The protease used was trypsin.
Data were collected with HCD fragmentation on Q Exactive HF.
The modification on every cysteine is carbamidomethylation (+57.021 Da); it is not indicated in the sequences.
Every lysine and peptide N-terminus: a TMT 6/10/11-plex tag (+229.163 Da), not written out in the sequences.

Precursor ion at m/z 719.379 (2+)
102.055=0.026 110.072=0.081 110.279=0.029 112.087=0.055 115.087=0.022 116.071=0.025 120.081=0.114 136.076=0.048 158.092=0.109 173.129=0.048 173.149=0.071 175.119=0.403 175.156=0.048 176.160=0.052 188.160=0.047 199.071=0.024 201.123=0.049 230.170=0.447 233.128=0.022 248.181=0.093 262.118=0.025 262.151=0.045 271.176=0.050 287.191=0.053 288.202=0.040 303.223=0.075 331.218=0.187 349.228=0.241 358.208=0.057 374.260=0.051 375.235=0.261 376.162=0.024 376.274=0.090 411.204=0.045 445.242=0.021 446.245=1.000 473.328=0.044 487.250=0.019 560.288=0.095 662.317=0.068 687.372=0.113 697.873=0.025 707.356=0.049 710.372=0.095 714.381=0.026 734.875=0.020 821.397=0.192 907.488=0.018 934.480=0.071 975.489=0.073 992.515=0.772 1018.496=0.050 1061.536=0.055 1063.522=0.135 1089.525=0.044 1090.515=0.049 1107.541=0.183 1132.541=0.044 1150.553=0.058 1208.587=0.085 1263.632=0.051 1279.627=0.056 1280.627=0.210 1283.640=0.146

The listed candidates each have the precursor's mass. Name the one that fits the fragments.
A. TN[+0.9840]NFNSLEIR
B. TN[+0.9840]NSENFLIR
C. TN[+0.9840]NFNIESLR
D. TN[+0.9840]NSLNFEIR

C, sequence TN[+0.9840]NFNIESLR.

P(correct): 99%
Fragment ions: imm E 102.06 | imm R-NH3 112.09 | imm F 120.08 | y1-NH3 158.09 | int SL-CO 173.13 | y1 175.12 | int SL 201.12 | cleaved tag 230.17 | int NF 262.12 | y2-NH3 271.18 | y2 288.20 | a1 303.22 | b1 331.22 | y3-NH3 358.21 | y3 375.24 | int NFN 376.16 | b2 446.25 | y4-NH3 487.25 | b3 560.29 | b4 707.36 | precursor-H2O++ 710.37 | y6-NH3 714.38 | b5 821.40 | b6 934.48 | y8-NH3 975.49 | y8 992.52 | b7 1063.52 | y9-H2O 1089.53 | y9-NH3 1090.52 | y9 1107.54 | b8-H2O 1132.54 | b8 1150.55 | b9 1263.63